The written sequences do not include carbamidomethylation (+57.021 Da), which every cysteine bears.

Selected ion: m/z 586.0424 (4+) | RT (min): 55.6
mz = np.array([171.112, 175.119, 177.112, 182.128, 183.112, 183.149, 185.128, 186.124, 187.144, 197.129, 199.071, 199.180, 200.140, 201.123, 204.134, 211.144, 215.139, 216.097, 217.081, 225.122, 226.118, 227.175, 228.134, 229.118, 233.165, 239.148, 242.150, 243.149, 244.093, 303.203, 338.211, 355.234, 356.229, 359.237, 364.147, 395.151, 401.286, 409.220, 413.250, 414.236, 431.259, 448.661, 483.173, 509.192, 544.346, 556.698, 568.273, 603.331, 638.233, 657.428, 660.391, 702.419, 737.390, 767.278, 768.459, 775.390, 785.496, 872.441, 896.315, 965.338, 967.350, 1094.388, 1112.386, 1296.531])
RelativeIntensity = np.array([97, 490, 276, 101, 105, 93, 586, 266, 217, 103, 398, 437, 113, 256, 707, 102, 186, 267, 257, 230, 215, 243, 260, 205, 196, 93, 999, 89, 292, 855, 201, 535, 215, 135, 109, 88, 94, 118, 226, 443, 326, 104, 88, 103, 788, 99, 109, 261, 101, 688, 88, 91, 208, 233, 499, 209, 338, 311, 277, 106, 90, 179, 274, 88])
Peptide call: IAPCHNEEESEFLQLLQVGK (fairly high)
Formula: C102H161N27O34S
Monoisotopic mass: 2340.1420 Da
Precursor error: -0.6 ppm
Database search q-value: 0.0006
Neutral mass: 2340.140 Da
Residues whose order the peaks leave open: I1-A2, P3-L13, G19-K20
Fragment ions: 185.128 b2, 186.124 y2-H2O, 204.134 y2, 303.203 y3, 355.234 int(LQL), 395.151 int(PCH), 413.250 y4-H2O, 414.236 y4-NH3, 431.259 y4, 509.192 int(PCHN), 544.346 y5, 638.233 int(PCHNE), 657.428 y6, 767.278 int(PCHNEE), 768.459 y7-NH3, 785.496 y7

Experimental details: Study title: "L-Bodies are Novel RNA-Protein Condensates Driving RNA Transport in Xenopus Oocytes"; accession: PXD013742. Sample from Xenopus laevis. Formaldehyde cross-linked oocyte lysate, Sephacryl S400 size-exclusion, immunoprecipitation of void fractions, tryptic digestion, C18 Sep-Pak desalting; 90 min reversed-phase C18 gradient on Agilent 1200 HPLC with Q Exactive Plus. Sample conditions: material: oocyte lysate, cross-linked, size-exclusion void-volume fractions; time: stage II oocyte. Peptides were generated by digestion with trypsin.